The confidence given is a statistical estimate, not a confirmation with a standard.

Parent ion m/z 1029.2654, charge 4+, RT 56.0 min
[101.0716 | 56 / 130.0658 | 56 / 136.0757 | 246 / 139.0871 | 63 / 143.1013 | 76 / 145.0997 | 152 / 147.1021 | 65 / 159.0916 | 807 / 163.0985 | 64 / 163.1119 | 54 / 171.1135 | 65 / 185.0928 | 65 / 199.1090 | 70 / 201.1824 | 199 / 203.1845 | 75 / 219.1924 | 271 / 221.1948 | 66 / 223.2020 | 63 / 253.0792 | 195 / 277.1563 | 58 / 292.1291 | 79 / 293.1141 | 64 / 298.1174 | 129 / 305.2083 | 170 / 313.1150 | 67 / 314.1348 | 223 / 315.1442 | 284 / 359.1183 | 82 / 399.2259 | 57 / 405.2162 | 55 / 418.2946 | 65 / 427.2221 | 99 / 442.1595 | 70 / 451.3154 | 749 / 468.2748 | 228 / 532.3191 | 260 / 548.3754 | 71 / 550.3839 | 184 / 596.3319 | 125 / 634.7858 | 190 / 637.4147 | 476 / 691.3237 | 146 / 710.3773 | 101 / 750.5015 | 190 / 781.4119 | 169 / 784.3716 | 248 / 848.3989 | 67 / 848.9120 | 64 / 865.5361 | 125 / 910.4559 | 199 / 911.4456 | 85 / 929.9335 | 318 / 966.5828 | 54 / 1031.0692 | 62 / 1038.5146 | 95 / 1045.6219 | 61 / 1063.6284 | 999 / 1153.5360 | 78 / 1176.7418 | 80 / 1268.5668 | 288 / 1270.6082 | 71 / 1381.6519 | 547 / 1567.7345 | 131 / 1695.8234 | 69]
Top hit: [+304.2054]-YQNAEQDDLWQYLTTAAYEDNTLPTDISVK[+304.2054]
Match probability: 99%
Formula: C169[13C]14H277N43[15N]2O62 | Monoisotopic mass: 4113.0316 Da | Precursor mass error: +0.2 ppm | Backbone bonds with an ion: 17 of 29 | Source protein: Aminopeptidase (C7M84_014558, A0A423ST31) | Position in protein: 522-551 | Precursor neutral mass: 4113.032 Da
Annotation:
Q immonium	101.07
Y immonium	136.08
W immonium	159.09
PT-CO internal	171.11
PT internal	199.11
YL internal	277.16
QY internal	292.13
YE internal	293.11
PTD internal	314.13
WQ internal	315.14
QDD internal	359.12
y1	451.32
b1	468.27
y7++	532.32
y2	550.38
b2	596.33
y3	637.41
b3	710.38
y4	750.50
b4	781.41
y5	865.54
b5	910.46
y6	966.58
b6	1038.51
y7-H2O	1045.62
y7	1063.63
b7	1153.54
b8	1268.57
b9	1381.65
b10	1567.73

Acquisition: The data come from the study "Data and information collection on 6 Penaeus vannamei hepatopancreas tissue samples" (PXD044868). Taxon: Penaeus vannamei. Experimental condition: material: hepatopancreas; treatment: white spot syndrome virus infection; time: 12 h post infection. Cleaved with trypsin. Spectra were acquired on Q Exactive HF.